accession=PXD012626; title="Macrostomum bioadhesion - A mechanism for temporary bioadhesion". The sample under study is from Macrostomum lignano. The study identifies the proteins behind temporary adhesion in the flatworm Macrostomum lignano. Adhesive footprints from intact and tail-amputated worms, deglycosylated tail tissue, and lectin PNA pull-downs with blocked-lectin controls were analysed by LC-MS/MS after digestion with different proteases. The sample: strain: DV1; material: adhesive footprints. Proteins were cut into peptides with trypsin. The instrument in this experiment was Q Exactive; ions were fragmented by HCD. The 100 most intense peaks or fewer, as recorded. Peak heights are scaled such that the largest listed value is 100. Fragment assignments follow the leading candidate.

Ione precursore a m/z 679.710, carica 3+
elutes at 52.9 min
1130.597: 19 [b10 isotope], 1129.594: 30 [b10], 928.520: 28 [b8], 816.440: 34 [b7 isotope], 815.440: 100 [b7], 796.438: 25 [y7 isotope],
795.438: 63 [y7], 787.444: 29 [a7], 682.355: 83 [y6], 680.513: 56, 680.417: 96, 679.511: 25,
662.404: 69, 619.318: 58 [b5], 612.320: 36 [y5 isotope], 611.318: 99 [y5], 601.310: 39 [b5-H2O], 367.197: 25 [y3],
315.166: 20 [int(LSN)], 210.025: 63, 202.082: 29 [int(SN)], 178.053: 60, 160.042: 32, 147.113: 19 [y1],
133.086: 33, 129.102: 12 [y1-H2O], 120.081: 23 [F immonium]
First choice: RLDFSPVLSNLLAPFGYK
ID confidence: 0.99
Other candidates: none in contention
PTMs: none
Chemical formula: C97H149N23O25
Bonds covered: 9 of 17
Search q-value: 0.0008
Measured neutral mass: 2036.108 Da
Order taken from the database: R1-S5, P6-V7, S9-N10, P14-F15, G16-Y17